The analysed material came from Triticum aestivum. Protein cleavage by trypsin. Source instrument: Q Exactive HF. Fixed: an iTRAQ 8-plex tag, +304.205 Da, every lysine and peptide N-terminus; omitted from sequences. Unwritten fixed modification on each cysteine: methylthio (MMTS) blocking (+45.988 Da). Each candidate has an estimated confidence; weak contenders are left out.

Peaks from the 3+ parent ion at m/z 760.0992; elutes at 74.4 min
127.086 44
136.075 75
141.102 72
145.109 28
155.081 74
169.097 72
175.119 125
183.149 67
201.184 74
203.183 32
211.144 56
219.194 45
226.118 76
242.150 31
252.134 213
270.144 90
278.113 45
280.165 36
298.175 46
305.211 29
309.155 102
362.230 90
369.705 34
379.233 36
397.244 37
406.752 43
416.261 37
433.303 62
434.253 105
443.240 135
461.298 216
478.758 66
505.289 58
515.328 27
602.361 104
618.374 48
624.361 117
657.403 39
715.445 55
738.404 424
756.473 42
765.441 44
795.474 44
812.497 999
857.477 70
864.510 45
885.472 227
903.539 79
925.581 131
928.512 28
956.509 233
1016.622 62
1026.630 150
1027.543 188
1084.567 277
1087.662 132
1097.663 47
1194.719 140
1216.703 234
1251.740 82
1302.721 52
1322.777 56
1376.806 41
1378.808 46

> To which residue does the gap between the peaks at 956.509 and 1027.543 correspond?
With a residue mass of 71.037, alanine (A) matches the gap of 71.034.

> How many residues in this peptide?
Peptide length = 19 residues.

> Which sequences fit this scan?
GVYNFAAGPATLPLSVLQR
Probability correct: 0.99

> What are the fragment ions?
internal GP-CO = 127.086; imm(Y) = 136.075; internal PA-CO = 141.102; internal GP = 155.081; internal PA = 169.097; y1 = 175.119; internal LP-CO = 183.149; internal LP = 211.144; internal AGP = 226.118; internal LQ = 242.150; internal PAT-H2O = 252.134; internal PAT = 270.144; internal YN = 278.113; internal PLS-H2O = 280.165; internal PLS = 298.175; cleaved tag = 305.211; b1 = 362.230; internal PLSV = 397.244; y7++ = 406.752; y3 = 416.261; a2 = 433.303; b2 = 461.298; y4 = 515.328; y5 = 602.361; b3 = 624.361; y6 = 715.445; b4 = 738.404; y7-NH3 = 795.474; y7 = 812.497; a5 = 857.477; b5 = 885.472; y8 = 925.581; a6 = 928.512; b6 = 956.509; y9 = 1026.630; b7 = 1027.543; b8 = 1084.567; y10 = 1097.663; y11 = 1194.719; y12 = 1251.740; y13 = 1322.777
Apparently also in the isolation window: EALFVLAQLGR (2+, m/z 760.96): b2 = 505.289; b3 = 618.374; y6 = 657.403; y7 = 756.473; b4 = 765.441; b5 = 864.510; y8 = 903.539; y9 = 1016.622; y10 = 1087.662